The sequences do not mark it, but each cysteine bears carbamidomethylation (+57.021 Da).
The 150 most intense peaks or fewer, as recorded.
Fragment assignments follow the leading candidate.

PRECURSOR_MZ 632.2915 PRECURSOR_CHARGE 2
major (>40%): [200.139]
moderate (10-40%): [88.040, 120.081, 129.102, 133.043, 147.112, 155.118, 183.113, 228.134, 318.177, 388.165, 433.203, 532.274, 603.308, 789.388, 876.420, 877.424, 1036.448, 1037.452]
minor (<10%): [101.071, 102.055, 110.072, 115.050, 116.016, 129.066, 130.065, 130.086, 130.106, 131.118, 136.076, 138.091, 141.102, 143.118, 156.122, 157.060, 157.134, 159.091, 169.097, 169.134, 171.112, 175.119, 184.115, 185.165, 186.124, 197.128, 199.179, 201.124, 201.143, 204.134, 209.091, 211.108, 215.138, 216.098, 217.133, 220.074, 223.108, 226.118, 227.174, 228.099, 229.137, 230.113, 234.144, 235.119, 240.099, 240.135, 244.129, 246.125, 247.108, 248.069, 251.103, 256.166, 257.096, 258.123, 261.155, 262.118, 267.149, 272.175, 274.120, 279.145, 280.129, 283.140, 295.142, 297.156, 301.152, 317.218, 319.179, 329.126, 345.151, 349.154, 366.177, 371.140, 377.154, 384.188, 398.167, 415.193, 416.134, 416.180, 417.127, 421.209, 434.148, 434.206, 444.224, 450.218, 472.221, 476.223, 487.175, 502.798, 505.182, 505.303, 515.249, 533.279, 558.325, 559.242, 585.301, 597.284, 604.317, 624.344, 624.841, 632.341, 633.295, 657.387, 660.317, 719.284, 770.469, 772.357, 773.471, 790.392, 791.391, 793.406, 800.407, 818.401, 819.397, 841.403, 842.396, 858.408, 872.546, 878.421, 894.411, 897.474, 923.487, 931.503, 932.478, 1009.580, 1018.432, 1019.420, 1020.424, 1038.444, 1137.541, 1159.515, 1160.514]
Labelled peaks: 200.139 = a2 | 129.102 = y1-18 | 1036.448 = y9 | 876.420 = y8 | 603.308 = y6 | 433.203 = y4 | 228.134 = b2 | 133.043 = immonium C(cam) | 318.177 = y3 | 789.388 = y7 | 532.274 = y5 | 1037.452 = y9 isotope | 877.424 = y8 isotope | 147.112 = y1 | 88.040 = immonium D | 388.165 = b3 | 201.143 = a2 isotope | 604.317 = y6 isotope | 790.392 = y7 isotope | 159.091 = immonium W | 434.206 = y4 isotope | 261.155 = y2 | 505.182 = int(CSWA) | 130.086 = y1-17 | 434.148 = int(CSW) | 274.120 = int(LC) | 345.151 = int(SWA) | 1038.444 = y9 2nd isotope | 248.069 = int(CS) | 1019.420 = y9-17 | 878.421 = y8 2nd isotope | 220.074 = int(CS-28) | 319.179 = y3 isotope | 533.279 = y5 isotope | 246.125 = int(LC-28) | 371.140 = b3-17 | 229.137 = b2 isotope | 416.180 = y4-17 | 258.123 = y5-17(2+) | 858.408 = y8-18 | 415.193 = y4-18 | 211.108 = b2-17 | 171.112 = int(AV) | 416.134 = int(CSW-18) | 791.391 = y7 2nd isotope | 244.129 = y2-17 | 143.118 = int(AV-28) | 585.301 = y6-18 | 515.249 = y5-17 | 301.152 = y3-17 | 772.357 = y7-17 | 130.106 = y1-18 isotope | 444.224 = int(SWAV) | 1018.432 = y9-18 | 472.221 = int(WAVD) | 1020.424 = y9-17 isotope
Proposed sequence: NLCSWAVDGNK (prob. 0.99)
Mods: only the fixed ones
Monoisotopic mass: 1262.5714 Da
Mass error: -2.3 ppm
Share of listed intensity explained: 66%
Precursor neutral mass: 1262.568 Da
Residues the ladder does not order: N1-L2

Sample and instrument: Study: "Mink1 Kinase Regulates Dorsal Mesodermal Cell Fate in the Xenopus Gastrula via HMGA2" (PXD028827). The sample derives from Xenopus tropicalis. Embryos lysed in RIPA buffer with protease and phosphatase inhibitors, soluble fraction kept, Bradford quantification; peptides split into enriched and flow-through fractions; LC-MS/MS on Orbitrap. The sample: material: whole embryo lysate, soluble fraction; genotype: mink1 crispant; treatment: Cas9 with mink1 sgRNA injection; time: stage 10. The mass spectrometer was LTQ Orbitrap Elite.